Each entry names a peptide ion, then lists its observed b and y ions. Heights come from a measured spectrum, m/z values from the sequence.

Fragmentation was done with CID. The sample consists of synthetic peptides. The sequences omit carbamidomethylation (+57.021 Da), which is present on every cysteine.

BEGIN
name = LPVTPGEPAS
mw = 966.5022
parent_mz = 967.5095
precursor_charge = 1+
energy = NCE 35
Mass,RelativeIntensity,assignment
274.140,3.0,y3
411.260,5.0,b4
557.257,100.0,y6
565.334,6.0,b6
658.304,48.0,y7
694.377,82.0,b7
757.373,2.0,y8
791.430,2.0,b8
854.425,6.0,y9
862.467,23.0,b9
END

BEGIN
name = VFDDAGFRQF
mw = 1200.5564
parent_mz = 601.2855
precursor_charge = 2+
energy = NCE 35
Mass,RelativeIntensity,assignment
247.144,25.6,b2
294.145,8.5,y2
362.171,12.2,b3
363.190,2.4,y6²⁺
450.246,48.8,y3
454.717,6.1,b8²⁺
477.198,23.2,b4
478.217,12.2,y8²⁺
518.746,69.5,b9²⁺
548.235,37.8,b5
551.751,30.5,y9²⁺
597.314,3.7,y4
605.257,1.2,b6
654.336,82.9,y5
725.373,30.5,y6
752.325,25.6,b7
840.400,25.6,y7
908.426,39.0,b8
955.427,100.0,y8
1036.485,11.0,b9
1102.495,4.9,y9
END

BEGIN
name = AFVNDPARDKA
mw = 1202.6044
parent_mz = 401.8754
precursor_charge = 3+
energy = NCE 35
Mass,RelativeIntensity,assignment
219.113,16.0,b2
318.181,3.0,b3
329.188,14.0,y6²⁺
386.701,4.0,y7²⁺
443.723,24.0,y8²⁺
493.257,100.0,y9²⁺
493.738,62.0,b9²⁺
547.251,3.0,b5
566.791,6.0,y10²⁺
657.368,2.0,y6
END

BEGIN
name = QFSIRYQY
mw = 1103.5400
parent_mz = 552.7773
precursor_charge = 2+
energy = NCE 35
Mass,RelativeIntensity,assignment
182.081,35.0,y1
276.134,10.0,b2
310.140,15.0,y2
371.698,5.0,y5²⁺
398.211,10.0,b6²⁺
415.214,10.0,y6²⁺
462.240,100.0,b7²⁺
473.203,15.0,y3
488.748,5.0,y7²⁺
629.304,35.0,y4
742.388,10.0,y5
795.415,15.0,b6
829.420,30.0,y6
923.473,35.0,b7
END

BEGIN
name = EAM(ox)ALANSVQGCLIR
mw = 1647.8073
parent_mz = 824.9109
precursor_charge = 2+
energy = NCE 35
Mass,RelativeIntensity,assignment
288.203,10.3,y2
348.122,3.4,b3
401.287,41.4,y3
419.159,6.9,b4
423.237,1.7,y7²⁺
466.753,3.4,y8²⁺
532.244,31.0,b5
559.293,1.7,y10²⁺
561.318,17.2,y4
603.281,27.6,b6
615.835,5.2,y11²⁺
618.339,96.5,y5
651.353,3.4,y12²⁺
717.324,22.4,b7
724.871,25.9,y13²⁺
746.398,82.8,y6
760.390,53.5,y14²⁺
804.356,15.5,b8
845.466,29.3,y7
903.424,22.4,b9
932.498,46.6,y8
1031.483,39.6,b10
1046.541,87.9,y9
1088.504,8.6,b11
1117.578,100.0,y10
1230.662,17.2,y11
1248.535,13.8,b12
1301.699,10.3,y12
1361.619,13.8,b13
1474.703,20.7,b14
1519.772,6.9,y14
END

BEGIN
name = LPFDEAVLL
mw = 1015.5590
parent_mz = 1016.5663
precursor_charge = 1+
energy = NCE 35
Mass,RelativeIntensity,assignment
415.292,3.0,y4
473.239,4.0,b4
602.282,4.0,b5
659.361,25.0,y6
673.319,6.0,b6
772.388,94.0,b7
806.429,1.0,y7
885.472,100.0,b8
903.482,13.0,y8
END

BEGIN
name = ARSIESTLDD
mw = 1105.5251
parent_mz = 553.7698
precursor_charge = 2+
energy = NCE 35
Mass,RelativeIntensity,assignment
228.146,3.0,b2
249.072,31.0,y2
315.178,2.0,b3
362.156,10.0,y3
373.196,3.0,b7²⁺
428.262,12.0,b4
429.738,13.0,b8²⁺
463.203,7.0,y4
487.251,100.0,b9²⁺
518.251,3.0,y9²⁺
557.304,5.0,b5
644.336,14.0,b6
679.278,6.0,y6
745.384,28.0,b7
792.362,1.0,y7
858.468,73.0,b8
879.394,3.0,y8
973.495,7.0,b9
END

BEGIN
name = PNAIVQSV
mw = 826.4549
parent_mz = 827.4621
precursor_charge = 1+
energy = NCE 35
Mass,RelativeIntensity,assignment
283.140,49.0,b3
333.177,5.0,y3
396.224,76.0,b4
432.245,9.0,y4
495.293,92.0,b5
545.329,5.0,y5
616.366,7.0,y6
623.351,100.0,b6
710.383,60.0,b7
END

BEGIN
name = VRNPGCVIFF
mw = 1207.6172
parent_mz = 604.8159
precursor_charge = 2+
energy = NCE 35
Mass,RelativeIntensity,assignment
256.177,2.0,b2
313.155,42.0,y2
370.220,7.0,b3
392.200,4.0,b7²⁺
426.239,5.0,y3
448.742,23.0,b8²⁺
522.276,100.0,b9²⁺
524.294,3.0,b5
525.307,3.0,y4
684.325,5.0,b6
685.338,3.0,y5
783.393,17.0,b7
839.412,7.0,y7
896.477,71.0,b8
953.455,4.0,y8
1043.546,6.0,b9
END

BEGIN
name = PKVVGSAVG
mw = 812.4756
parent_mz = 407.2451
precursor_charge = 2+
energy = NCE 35
Mass,RelativeIntensity,assignment
175.108,14.0,y2
212.650,3.0,b4²⁺
226.155,7.0,b2
246.145,3.0,y3
320.195,14.0,b7²⁺
325.223,15.0,b3
333.177,5.0,y4
369.729,100.0,b8²⁺
390.198,13.0,y5
424.292,29.0,b4
481.313,5.0,b5
489.267,7.0,y6
568.345,10.0,b6
588.335,4.0,y7
639.382,56.0,b7
716.430,2.0,y8
738.451,3.0,b8
END

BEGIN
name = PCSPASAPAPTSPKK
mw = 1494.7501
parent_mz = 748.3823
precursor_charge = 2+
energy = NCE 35
Mass,RelativeIntensity,assignment
258.091,17.0,b2
275.208,2.0,y2
345.123,25.0,b3
364.719,2.0,y7²⁺
372.261,9.0,y3
413.245,1.0,y8²⁺
442.175,2.0,b4
459.293,5.0,y4
492.280,2.0,y10²⁺
513.213,10.0,b5
527.798,1.0,y11²⁺
560.340,1.0,y5
576.325,8.0,y12²⁺
600.245,5.0,b6
619.841,30.0,y13²⁺
657.393,27.0,y6
671.282,19.0,b7
675.330,6.0,b14²⁺
699.856,26.0,y14²⁺
728.430,4.0,y7
768.334,1.0,b8
825.483,100.0,y8
839.372,8.0,b9
896.520,25.0,y9
936.424,2.0,b10
983.552,34.0,y10
1037.472,4.0,b11
1054.589,11.0,y11
1124.504,7.0,b12
1151.642,86.0,y12
1221.557,3.0,b13
1238.674,50.0,y13
1349.652,5.0,b14
1398.705,1.0,y14
END

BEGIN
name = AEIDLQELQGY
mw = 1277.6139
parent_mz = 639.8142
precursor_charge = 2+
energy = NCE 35
Mass,RelativeIntensity,assignment
182.081,2.0,y1
201.087,2.0,b2
239.103,9.0,y2
314.171,5.0,b3
367.161,6.0,y3
429.198,7.0,b4
480.245,13.0,y4
542.282,22.0,b5
609.288,100.0,y5
670.341,96.0,b6
737.346,22.0,y6
799.383,13.0,b7
850.430,4.0,y7
912.467,12.0,b8
965.457,9.0,y8
1040.526,19.0,b9
1078.542,2.0,y9
1097.547,9.0,b10
END